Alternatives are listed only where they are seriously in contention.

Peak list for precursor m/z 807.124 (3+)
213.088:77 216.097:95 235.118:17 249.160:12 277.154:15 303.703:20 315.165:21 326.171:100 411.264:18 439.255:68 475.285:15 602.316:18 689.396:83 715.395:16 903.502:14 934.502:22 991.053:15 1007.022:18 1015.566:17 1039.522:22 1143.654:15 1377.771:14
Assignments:
475.29  y4
1015.57  y9
1143.65  y10
1377.77  y12
689.40  y12^2
934.50  y16^2
991.05  y17^2
326.17  b3
439.26  b4
715.40  b6
235.12  int PH
249.16  int IY-CO
277.15  int IY
602.32  int PDIIY
Putative peptide: IPDIIYIVDPHKEQIAVKEAK
How sure: 90%
Molecular formula: C112H183N27O32; Explained intensity: 60%; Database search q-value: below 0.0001; Protein match: Small ribosomal subunit protein uS2 (rpsB, Q8DS11); Position in protein: 157-177; Taxon: Streptococcus mutans; Neutral mass: 2418.350 Da; Order not shown by the fragments: I1-D3, I7-D9, P10-H11, E13-V17, K18-K21

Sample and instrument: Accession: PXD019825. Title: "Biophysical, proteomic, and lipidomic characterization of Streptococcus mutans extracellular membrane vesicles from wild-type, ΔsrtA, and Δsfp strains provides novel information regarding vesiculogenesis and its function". The material is from Streptococcus mutans serotype C. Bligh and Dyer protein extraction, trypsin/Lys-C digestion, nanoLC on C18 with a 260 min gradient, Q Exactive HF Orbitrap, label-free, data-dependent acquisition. Conditions of this sample: material: cytoplasmic membrane; medium: Terleckyj defined medium; genotype: sfp deletion. Digestion was done with trypsin. Instrument for these spectra: Q Exactive HF.